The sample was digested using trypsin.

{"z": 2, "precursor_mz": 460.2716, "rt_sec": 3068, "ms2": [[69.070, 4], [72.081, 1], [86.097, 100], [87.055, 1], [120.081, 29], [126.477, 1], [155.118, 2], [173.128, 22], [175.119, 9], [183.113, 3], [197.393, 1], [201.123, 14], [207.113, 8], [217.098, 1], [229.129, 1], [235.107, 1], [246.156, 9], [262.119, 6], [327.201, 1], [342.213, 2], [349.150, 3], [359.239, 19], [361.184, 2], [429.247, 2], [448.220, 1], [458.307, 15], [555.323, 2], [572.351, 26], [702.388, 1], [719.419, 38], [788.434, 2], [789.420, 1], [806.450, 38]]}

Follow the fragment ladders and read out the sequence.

Precursor m/z = 460.2716, charge = 2+, neutral mass = 918.529 Da.

With water plus a proton (19.018) as the starting point, the y ladder from the C-terminus reads:
y1 175.119: +156.101 = R
y2 246.156: +71.037 = A
y3 359.239: +113.083 = L/I
y4 458.307: +99.068 = V
y5 572.351: +114.044 = N
y6 719.419: +147.068 = F
y7 806.450: +87.031 = S
Step from the last y ion to MH+: 113.09 = L/I

The matching sequence is ISFNVLAR, which has a calculated mass of 918.529 Da. The ladders do not distinguish L from I.

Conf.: secure
Ion assignments:
72.081	immonium V
86.097	immonium L/I
87.055	immonium N
120.081	immonium F
173.128	a2
175.119	y1
183.113	b2-H2O
201.123	b2
207.113	int. SF-CO
217.098	int. SF-H2O
229.129	y2-NH3
235.107	int. SF
246.156	y2
262.119	int. FN
327.201	int. NVL
342.213	y3-NH3
349.150	int. SFN
359.239	y3
361.184	int. FNV
448.220	int. SFNV
458.307	y4
555.323	y5-NH3
572.351	y5
702.388	y6-NH3
719.419	y6
788.434	y7-H2O
789.420	y7-NH3
806.450	y7